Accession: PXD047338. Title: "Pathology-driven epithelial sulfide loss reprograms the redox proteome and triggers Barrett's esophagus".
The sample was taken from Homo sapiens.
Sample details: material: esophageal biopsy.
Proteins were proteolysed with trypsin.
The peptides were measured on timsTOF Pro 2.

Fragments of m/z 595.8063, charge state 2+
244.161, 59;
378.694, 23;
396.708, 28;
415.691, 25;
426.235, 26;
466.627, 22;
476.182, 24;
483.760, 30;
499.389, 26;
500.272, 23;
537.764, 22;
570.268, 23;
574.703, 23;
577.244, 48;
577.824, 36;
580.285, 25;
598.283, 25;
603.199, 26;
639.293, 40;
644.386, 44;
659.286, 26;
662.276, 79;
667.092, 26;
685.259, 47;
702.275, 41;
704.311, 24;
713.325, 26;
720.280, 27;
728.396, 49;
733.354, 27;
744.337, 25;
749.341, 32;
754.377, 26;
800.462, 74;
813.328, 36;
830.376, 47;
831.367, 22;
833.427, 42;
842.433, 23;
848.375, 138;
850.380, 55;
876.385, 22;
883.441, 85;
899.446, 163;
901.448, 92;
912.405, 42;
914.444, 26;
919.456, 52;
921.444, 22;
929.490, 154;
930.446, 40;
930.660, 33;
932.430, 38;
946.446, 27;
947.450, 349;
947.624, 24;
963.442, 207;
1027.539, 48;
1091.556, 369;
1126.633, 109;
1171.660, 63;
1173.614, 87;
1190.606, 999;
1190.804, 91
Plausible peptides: {"VKGDM(+15.99)DVSVPK": "99%"}
Mass error: -2.7 ppm
Share of listed intensity explained: 59%
Cleavages seen: 5 of 10
Protein match: Neuroblast differentiation-associated protein AHNAK (AHNAK, Q09666)
Measured neutral mass: 1189.598 Da
Order taken from the database: G3-D6, V7-S8, P10-K11
Fragment annotation:
244.161, 59 <y2+>;
378.694, 23 <?>;
396.708, 28 <?>;
415.691, 25 <b8-H2O++>;
426.235, 26 <?>;
466.627, 22 <?>;
476.182, 24 <?>;
483.760, 30 <?>;
499.389, 26 <?>;
500.272, 23 <?>;
537.764, 22 <y10-NH3++>;
570.268, 23 <?>;
574.703, 23 <?>;
577.244, 48 <?>;
577.824, 36 <?>;
580.285, 25 <?>;
598.283, 25 <b6-CH4SO+>;
603.199, 26 <?>;
639.293, 40 <?>;
644.386, 44 <?>;
659.286, 26 <?>;
662.276, 79 <b6+>;
667.092, 26 <?>;
685.259, 47 <?>;
702.275, 41 <?>;
704.311, 24 <?>;
713.325, 26 <?>;
720.280, 27 <?>;
728.396, 49 <?>;
733.354, 27 <?>;
744.337, 25 <b7-NH3+>;
749.341, 32 <?>;
754.377, 26 <?>;
800.462, 74 <?>;
813.328, 36 <?>;
830.376, 47 <b8-H2O+>;
831.367, 22 <b8-NH3+>;
833.427, 42 <?>;
842.433, 23 <?>;
848.375, 138 <b8+>;
850.380, 55 <?>;
876.385, 22 <?>;
883.441, 85 <b9-CH4SO+>;
899.446, 163 <y9-CH4SO+>;
901.448, 92 <?>;
912.405, 42 <?>;
914.444, 26 <?>;
919.456, 52 <a9+>;
921.444, 22 <?>;
929.490, 154 <?>;
930.446, 40 <?>;
930.660, 33 <?>;
932.430, 38 <?>;
946.446, 27 <?>;
947.450, 349 <b9+>;
947.624, 24 <?>;
963.442, 207 <y9+>;
1027.539, 48 <y10-CH4SO+>;
1091.556, 369 <y10+>;
1126.633, 109 <?>;
1171.660, 63 <?>;
1173.614, 87 <?>;
1190.606, 999 <precursor+>;
1190.804, 91 <?>